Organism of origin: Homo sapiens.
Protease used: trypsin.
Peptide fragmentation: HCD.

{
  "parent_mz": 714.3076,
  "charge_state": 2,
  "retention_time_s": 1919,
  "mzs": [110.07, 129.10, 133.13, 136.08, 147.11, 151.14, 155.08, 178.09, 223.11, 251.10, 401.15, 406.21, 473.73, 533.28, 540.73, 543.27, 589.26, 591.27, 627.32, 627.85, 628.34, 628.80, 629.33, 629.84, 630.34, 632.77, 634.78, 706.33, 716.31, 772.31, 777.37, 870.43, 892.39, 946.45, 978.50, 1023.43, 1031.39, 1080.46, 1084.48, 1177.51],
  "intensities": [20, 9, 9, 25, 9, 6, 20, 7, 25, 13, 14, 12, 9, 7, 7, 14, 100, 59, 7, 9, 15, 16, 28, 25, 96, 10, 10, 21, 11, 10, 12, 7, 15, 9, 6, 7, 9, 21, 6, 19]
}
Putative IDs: {"YSPGMDAYHC[+57.0215]VK": "99%"}
PTMs: carbamidomethylation on C10
Formula: C62H90N16O19S2
Calculated monoisotopic mass: 1426.6010 Da
Bonds covered: 10 of 11
From protein: Zinc finger protein Gfi-1b (GFI1B, Q5VTD9)
Precursor neutral mass: 1426.601 Da
Order not shown by the fragments: C10-V11
Peak assignments:
110.07: immonium H
129.10: y1-H2O
136.08: immonium Y
147.11: y1
155.08: internal PG
223.11: a2
251.10: b2
401.15: internal PGMD
406.21: y3
540.73: y9++
543.27: y4
589.26: y10++
632.77: y11++
706.33: y5
777.37: y6
892.39: y7
1023.43: y8
1080.46: y9
1177.51: y10